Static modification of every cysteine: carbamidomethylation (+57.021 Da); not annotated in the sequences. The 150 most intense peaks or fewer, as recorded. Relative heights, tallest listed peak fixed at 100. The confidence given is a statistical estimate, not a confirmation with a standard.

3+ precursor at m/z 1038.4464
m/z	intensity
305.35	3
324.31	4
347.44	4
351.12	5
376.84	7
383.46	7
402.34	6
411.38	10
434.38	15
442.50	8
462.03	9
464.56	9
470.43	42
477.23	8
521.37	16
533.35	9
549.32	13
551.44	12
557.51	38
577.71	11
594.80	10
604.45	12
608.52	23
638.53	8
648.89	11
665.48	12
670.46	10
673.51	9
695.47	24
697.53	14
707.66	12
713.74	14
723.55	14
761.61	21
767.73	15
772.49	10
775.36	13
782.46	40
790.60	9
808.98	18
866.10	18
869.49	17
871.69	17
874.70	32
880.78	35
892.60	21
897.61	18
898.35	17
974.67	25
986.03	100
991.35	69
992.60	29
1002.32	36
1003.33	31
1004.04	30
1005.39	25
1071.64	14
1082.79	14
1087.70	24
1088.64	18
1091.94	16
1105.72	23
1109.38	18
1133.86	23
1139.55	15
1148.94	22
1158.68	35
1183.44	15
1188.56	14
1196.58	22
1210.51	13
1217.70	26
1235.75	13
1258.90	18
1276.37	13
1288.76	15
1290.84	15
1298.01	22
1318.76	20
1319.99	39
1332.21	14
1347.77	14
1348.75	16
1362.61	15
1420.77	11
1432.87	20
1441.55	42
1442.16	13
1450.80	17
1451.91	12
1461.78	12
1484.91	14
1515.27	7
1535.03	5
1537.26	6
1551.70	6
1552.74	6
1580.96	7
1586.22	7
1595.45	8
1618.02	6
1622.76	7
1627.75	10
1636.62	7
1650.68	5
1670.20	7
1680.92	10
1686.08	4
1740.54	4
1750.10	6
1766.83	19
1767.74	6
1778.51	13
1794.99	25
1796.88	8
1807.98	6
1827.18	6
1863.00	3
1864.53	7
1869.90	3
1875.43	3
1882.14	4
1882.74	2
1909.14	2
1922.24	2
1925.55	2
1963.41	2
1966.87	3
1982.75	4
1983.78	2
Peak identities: 347.44 -> y3, 434.38 -> y4, 521.37 -> y5, 608.52 -> y6, 695.47 -> y7, 782.46 -> y8, 869.49 -> y9, 1071.64 -> y11, 1158.68 -> y12, 1318.76 -> y13, 1680.92 -> y16, 1794.99 -> y17, 1005.39 -> y19++, 1148.94 -> y22++, 1105.72 -> b11, 1319.99 -> b13, 1535.03 -> b15, 1461.78 -> y14-NH3, 1087.70 -> b11-H2O, 1618.02 -> b16-H2O, 790.60 -> y15++ or a8, 898.35 -> y17++ or b17++
Call: NHSSASFSSSITINTTCCSS(fo)SSSSSSSLSK (prob. 0.30) / NHSSASFSSSITINTTCCSSS(fo)SSSSSSLSK (prob. 0.30) / NHSSASFSSSITINTTCCSSSS(fo)SSSSSLSK (prob. 0.15) / NHSSASFSSSITINTTCCS(fo)SSSSSSSSLSK (prob. 0.05)

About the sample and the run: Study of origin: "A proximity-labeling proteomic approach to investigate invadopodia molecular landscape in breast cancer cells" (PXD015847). The sample was obtained from Homo sapiens. Recorded for this sample: strain: MDA-MB-231; material: cells; extract: avidin pulldown of biotinylated proteins. The proteins had been digested by trypsin. For these measurements the instrument was LTQ Orbitrap Velos. Fragments were measured at unit resolution, so match them within 0.5 m/z.